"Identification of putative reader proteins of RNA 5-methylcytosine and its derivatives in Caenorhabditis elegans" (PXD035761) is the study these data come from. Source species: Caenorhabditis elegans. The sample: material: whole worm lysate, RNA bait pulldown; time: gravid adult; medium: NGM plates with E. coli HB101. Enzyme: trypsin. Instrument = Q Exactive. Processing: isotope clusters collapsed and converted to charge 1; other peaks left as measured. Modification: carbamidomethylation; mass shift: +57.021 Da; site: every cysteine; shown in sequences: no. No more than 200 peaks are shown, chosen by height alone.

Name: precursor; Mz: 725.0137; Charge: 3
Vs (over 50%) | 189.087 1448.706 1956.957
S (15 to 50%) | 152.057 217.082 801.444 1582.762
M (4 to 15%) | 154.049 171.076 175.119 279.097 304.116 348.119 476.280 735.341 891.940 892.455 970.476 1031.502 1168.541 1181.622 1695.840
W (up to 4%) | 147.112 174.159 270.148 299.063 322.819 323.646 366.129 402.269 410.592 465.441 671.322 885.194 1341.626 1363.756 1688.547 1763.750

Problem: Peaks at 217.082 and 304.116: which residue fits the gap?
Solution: Gap 87.034: serine (S), residue mass 87.032.

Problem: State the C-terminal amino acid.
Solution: R (arginine).

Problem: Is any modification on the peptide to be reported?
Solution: No, none to report.

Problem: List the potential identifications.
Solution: SESSSILETAHDDPLDTSIR, 99%

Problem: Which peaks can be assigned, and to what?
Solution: 175.119 = y1, 476.280 = y4, 801.444 = y7, 1031.502 = y9, 1168.541 = y10, 735.341 = y13(2+), 1582.762 = y14, 1695.840 = y15, 891.940 = y16(2+), 1956.957 = y18, 217.082 = b2, 304.116 = b3, 970.476 = y18-NH3(2+), 189.087 = a2